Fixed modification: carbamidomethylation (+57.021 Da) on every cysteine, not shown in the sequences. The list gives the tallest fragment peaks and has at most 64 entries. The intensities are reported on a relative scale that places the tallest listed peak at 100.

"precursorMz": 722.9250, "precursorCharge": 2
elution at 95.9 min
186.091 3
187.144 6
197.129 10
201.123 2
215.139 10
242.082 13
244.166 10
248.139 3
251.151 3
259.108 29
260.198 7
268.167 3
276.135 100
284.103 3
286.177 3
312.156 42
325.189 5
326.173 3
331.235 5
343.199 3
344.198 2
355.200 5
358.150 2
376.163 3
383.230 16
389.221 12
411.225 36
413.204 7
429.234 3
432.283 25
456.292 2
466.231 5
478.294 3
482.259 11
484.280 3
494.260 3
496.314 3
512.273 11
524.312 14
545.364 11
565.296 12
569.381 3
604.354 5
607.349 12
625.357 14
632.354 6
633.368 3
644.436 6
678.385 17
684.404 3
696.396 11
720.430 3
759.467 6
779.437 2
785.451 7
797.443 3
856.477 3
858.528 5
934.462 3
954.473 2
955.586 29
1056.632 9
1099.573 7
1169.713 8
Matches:
1) FQLTPVDVITAIK, 0.99
Mods: none; Chemical formula: C68H113N15O19; Error: +1.2 ppm; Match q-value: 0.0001
Marked peaks: 260.20 = y2, 331.24 = y3, 432.28 = y4, 545.36 = y5, 644.44 = y6, 759.47 = y7, 858.53 = y8, 955.59 = y9, 478.29 = y9^2, 1056.63 = y10, 1169.71 = y11, 276.14 = b2, 389.22 = b3, 259.11 = b2-NH3, 248.14 = a2, 187.14 = int(LT-CO), 197.13 = int(PV), 215.14 = int(LT), 268.17 = int(ITA-H2O), 286.18 = int(ITA), 312.16 = int(PVD), 325.19 = int(QLT-H2O), 343.20 = int(QLT), 411.23 = int(PVDV), 413.20 = int(TPVD), 429.23 = int(DVIT), 524.31 = int(PVDVI), 625.36 = int(PVDVIT)

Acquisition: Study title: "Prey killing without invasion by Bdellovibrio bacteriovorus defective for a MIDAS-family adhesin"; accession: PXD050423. Proteomics of empty E. coli prey bdelloplasts left after predation by a Bdellovibrio bacteriovorus mutant lacking the MIDAS adhesin gene bd0875. The aim was to show that predator proteins secreted during failed invasion remain in the dead prey. A single enriched sample was analysed. Sample details: organism: Escherichia coli prey with Bdellovibrio bacteriovorus predator; strain: B. bacteriovorus HD100 Δbd0875 on E. coli S17-1; material: empty bdelloplasts enriched by Percoll gradient; genotype: predator deletion of bd0875 (MIDAS adhesin). Digestion protease: trypsin. MS2 spectra: HCD, acquired on Q Exactive.